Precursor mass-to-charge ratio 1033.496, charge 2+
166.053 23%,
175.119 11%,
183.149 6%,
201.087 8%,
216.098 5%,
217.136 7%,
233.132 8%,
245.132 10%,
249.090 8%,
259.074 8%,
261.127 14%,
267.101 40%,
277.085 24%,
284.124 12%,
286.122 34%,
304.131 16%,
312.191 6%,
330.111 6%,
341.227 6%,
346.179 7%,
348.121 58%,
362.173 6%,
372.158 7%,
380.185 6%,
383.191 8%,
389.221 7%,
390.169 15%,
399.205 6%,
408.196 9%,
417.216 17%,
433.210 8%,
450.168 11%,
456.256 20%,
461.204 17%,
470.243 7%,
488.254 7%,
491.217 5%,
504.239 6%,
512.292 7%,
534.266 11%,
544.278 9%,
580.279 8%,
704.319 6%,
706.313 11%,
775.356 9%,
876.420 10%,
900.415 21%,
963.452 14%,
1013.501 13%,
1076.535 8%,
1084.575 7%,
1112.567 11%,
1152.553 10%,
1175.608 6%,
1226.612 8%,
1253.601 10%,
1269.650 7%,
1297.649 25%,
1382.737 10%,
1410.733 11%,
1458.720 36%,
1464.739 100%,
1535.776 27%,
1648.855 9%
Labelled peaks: b3 at 348.121, y14 at 1458.720, b4 at 461.204, internal-EM[Oxidation]L at 390.169, y9 at 963.452, b3-CH4SO at 284.124, y6 at 706.313, y4 at 534.266, y8 at 876.420, b5-CH4SO at 544.278, internal-M[Oxidation]LF at 408.196, y10 at 1076.535, b2 at 201.087, a4 at 433.210, internal-PADV at 383.191, internal-EM[Oxidation]L-H2O at 372.158, b3-H2O at 330.111, y11 at 1175.608
Suggested sequence: AEM[Oxidation]LFPADVLSGLGDSNWK
How sure: 0.99
Mods: oxidation on M3 | Intensity explained: 29%

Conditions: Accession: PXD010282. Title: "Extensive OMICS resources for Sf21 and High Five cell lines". Organisms in this study: Spodoptera frugiperda and Trichoplusia ni. Sample conditions: strain: Sf21; material: cells; extract: tryptic peptides, high pH reversed-phase prefractionated; method: MaxQuant Andromeda peak list, HCD FTMS. The sample was digested using trypsin. The software merged each recognised isotope cluster into one peak at charge 1.